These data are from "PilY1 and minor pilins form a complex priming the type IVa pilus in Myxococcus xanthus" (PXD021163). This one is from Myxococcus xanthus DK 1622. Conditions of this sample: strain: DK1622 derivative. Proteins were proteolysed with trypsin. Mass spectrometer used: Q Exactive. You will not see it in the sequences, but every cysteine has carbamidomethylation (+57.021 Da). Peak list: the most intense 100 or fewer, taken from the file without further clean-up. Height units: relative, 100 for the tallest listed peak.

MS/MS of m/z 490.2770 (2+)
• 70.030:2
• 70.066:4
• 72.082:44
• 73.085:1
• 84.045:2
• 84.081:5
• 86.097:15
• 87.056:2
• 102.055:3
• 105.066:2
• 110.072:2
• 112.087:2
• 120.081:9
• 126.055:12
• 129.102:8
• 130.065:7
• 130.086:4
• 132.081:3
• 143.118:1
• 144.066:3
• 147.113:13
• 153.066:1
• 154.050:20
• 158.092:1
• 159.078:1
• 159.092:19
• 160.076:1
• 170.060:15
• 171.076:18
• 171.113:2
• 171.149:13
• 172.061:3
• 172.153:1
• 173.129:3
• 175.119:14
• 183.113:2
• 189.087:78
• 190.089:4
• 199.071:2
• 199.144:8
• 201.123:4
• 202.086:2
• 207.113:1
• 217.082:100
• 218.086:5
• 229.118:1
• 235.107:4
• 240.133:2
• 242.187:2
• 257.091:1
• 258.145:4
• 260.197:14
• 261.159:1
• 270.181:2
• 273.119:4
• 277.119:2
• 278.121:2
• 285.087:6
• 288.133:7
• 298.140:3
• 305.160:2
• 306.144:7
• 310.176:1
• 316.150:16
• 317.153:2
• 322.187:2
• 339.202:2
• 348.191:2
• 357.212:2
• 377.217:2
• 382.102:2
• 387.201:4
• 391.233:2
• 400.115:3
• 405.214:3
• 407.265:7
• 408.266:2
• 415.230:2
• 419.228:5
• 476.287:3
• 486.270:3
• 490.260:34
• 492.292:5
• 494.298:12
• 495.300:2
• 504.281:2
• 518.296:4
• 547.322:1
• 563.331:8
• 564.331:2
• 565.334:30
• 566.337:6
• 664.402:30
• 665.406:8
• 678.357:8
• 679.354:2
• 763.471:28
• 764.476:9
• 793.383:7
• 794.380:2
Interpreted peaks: y1 +K at 147.113, y2 +L at 260.197, y3 +F at 407.265, y4 +S at 494.298, y5 +A at 565.334, y6 +V at 664.402, y7 +V at 763.471, b2 +SE at 217.082, b3 +V at 316.150, y1-H2O at 129.102, y1-NH3 at 130.086, y2-H2O at 242.187, y4-H2O at 476.287, y5-H2O at 547.322, b2-H2O at 199.071, b3-H2O at 298.140, a2 at 189.087, int VA-CO at 143.118, int AS at 159.078, int VA at 171.113, int VV-CO at 171.149, int VV at 199.144, int EV-CO at 201.123, int SF-CO at 207.113, int EV at 229.118, int SF at 235.107, int VAS-H2O at 240.133, int VAS at 258.145, int FL at 261.159, int VVA at 270.181, int ASF-H2O at 288.133, int ASF at 306.144, int SFL at 348.191, int VVAS at 357.212, int VASF at 405.214, int ASFL at 419.228, imm V at 72.082, imm E-H2O at 84.045, imm K-NH3 at 84.081, imm L/I at 86.097, imm E at 102.055, imm F at 120.081, imm V isotope at 73.085, int VV-CO isotope at 172.153, a2 isotope at 190.089, b2 isotope at 218.086, b3 isotope at 317.153, y3 isotope at 408.266, y4 isotope at 495.300, y5 isotope at 566.337, y6 isotope at 665.406, y7 isotope at 764.476
Putative peptide: SEVVASFLK
Reliability: 0.99
Mods: none
Elemental formula: C45H74N10O14
Precursor mass error: +0.9 ppm
Bond coverage: 7 of 8
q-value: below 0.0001
From protein: Protein translocase subunit SecA (secA, Q1D1H8)
Location: 444-452
Taxon: Myxococcus xanthus
Precursor neutral mass: 978.539 Da
Probably mixed in: WDDAGIFR [z=2] - y1 at 175.119, y2 at 322.187, y4 at 492.292, y5 at 563.331, y6 at 678.357, y7 at 793.383